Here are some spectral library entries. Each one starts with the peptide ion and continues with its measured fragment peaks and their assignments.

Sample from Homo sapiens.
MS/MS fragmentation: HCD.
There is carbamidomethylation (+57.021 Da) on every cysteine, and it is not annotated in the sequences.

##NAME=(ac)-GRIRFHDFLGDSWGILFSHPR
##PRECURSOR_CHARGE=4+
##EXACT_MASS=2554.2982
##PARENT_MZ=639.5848
质荷比	相对强度 [%]	归属
110.072	17	Imm-H
120.082	33	Imm-F
129.103	18
130.066	39
132.082	8
136.077	7
143.119	7
157.135	18
159.093	41	Imm-W
169.135	30
173.130	17
175.120	14	y1
185.130	13
197.130	16
199.182	48	internal IL-CO
201.124	10
215.140	14
227.177	24	internal IL
233.166	10
234.146	6
235.110	7	internal FS
243.136	6
255.147	9	y2-NH3
272.174	33	y2
276.156	8
298.213	14
314.172	7
322.172	11	y5^2+
378.714	13	y6^2+
381.251	7
409.237	17	y3
462.742	21	b7^2+
496.266	58	y4
522.277	8
536.276	21	b8^2+
592.816	11	b9^2+
602.328	11
624.301	6
643.335	100	y5
678.842	24	b11^2+
689.340	7
713.356	10	b12-H2O^2+
722.357	19	b12^2+
722.859	20	b12^2+ isotope
728.345	10
743.866	6
745.871	8
752.365	8
756.418	85	y6
779.378	15
787.734	6
801.405	8
802.906	7
806.392	6	b13-H2O^2+
809.440	8	b6
816.413	19	y14^2+
834.906	36	b14-H2O^2+
843.909	45	b14^2+
844.412	57	b14^2+ isotope
869.514	9	y7
900.454	8	b15^2+
900.957	11	b15^2+ isotope
924.474	14	b7
926.526	35	y8
Posterior probability: 0.99

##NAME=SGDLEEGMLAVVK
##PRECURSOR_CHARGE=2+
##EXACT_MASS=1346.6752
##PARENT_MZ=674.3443
质荷比	相对强度 [%]	归属
117.066	4	a2
120.081	4
129.102	8	y1-H2O
130.086	5	y1-NH3
145.061	14	b2
147.113	13	y1
188.102	6
201.123	13	internal DL-CO
215.139	7	internal LE-CO
228.170	2	y2-H2O
229.118	6	internal DL
240.133	3
242.075	1	b3-H2O
243.133	12	internal LE
246.181	18	y2
259.091	2	internal EE
260.087	100	b3
286.139	3	internal GDL
302.153	3	internal GML
327.165	3
328.151	2
344.107	5
345.176	17	a4
345.248	12	y3
355.160	4	b4-H2O
358.160	4	internal DLE
371.118	8
372.176	2	internal LEE
373.170	13	b4
389.130	4
411.186	1
413.184	3
416.286	15	y4
429.141	2
429.195	2	internal LEEG
438.197	3
439.184	2
456.207	3
457.193	4
472.259	6
474.219	5	a5
484.208	11	b5-H2O
500.161	3
502.217	11	b5
529.371	11	y5
571.326	3
601.304	7
613.256	5
631.262	5	b6
660.412	6	y6
665.341	2	precursor-H2O^2+
700.372	2
712.336	3
717.431	50	y7
730.341	5
828.465	6	y8-H2O
829.446	3	y8-NH3
846.473	67	y8
957.508	10	y9-H2O
961.493	2
975.517	62	y9
1003.449	3	b10
1088.600	11	y10
1203.629	4	y11
Posterior probability: 0.99

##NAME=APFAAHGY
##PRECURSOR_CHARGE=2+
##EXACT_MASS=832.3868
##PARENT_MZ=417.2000
质荷比	相对强度 [%]	归属
110.072	50	Imm-H
120.081	42	Imm-F
129.103	10
136.076	20	Imm-Y
138.066	3
141.103	81	a2
165.055	3
169.097	34	b2
173.129	22
175.120	11
181.109	8	internal AH-CO
182.081	16	y1
190.097	3
191.118	4
193.098	15
195.088	18	internal HG
201.124	4
209.104	21	internal AH
212.119	4
213.099	8
217.113	3
217.134	64	internal PF-CO
239.103	25	y2
240.114	4
245.129	21	internal PF
248.637	15
262.130	15
262.635	30
266.126	4	internal AHG
277.150	7
280.141	26	internal AAH
291.146	15
298.154	4	b6^2+
300.152	21
308.135	2
311.149	4
316.167	22	b3
333.157	2	y6^2+
337.161	14	internal AAHG
358.153	8	y3-H2O
358.681	4
359.243	4
376.162	90	y3
381.683	85	y7^2+
387.201	15	b4
399.215	28
412.163	28
413.159	2
427.209	39	internal FAAH
447.198	24	y4
456.234	4
474.267	8
484.233	25
496.268	9
500.225	3
502.240	4
518.237	71	y5
524.265	15	internal PFAAH
545.308	3
581.285	4	internal PFAAHG
599.298	2
647.294	11
665.305	100	y6
762.356	8	y7
Posterior probability: 0.99